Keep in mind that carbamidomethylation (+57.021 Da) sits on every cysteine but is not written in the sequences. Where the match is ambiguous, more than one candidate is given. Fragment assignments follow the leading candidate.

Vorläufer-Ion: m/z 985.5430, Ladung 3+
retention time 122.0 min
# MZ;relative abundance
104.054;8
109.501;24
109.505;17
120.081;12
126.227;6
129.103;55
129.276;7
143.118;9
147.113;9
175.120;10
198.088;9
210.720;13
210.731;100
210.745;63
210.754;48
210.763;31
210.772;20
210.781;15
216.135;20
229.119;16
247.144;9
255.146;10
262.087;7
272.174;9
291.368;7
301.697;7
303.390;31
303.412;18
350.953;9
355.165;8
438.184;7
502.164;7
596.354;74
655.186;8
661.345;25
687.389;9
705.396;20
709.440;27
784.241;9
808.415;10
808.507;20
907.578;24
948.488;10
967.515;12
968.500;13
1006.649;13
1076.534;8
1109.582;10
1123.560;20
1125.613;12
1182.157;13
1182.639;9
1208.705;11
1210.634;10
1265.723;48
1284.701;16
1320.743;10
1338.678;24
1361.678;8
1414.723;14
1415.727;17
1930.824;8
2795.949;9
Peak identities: {"y1": 175.12, "y2": 272.17, "y6": 596.35, "y7": 709.44, "y8": 808.51, "y9": 907.58, "y10": 1006.65, "y12": 1208.71, "y13": 1265.72, "y23^2": 1125.61, "y24^2": 1182.16, "b2": 216.14, "b7": 705.40, "b10": 948.49, "b11": 1076.53, "b14": 1361.68, "y2-17": 255.15, "b7-18": 687.39, "Imm-F": 120.08}
Best hit: SKTAGFIGADQLGDSLKGSDVVVIPAGVPR (high, 99%)
Molecular formula: C130H216N36O42
Share of listed intensity explained: 31%
Bonds covered: 15 of 29
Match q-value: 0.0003
From protein: Malate dehydrogenase, mitochondrial (Mdh2, Q9VEB1)
Position in protein: 75-104

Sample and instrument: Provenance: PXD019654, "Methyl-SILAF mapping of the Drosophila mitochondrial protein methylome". Sample origin: Drosophila melanogaster. Peptides were produced with trypsin as the protease. Ions fragmented via HCD.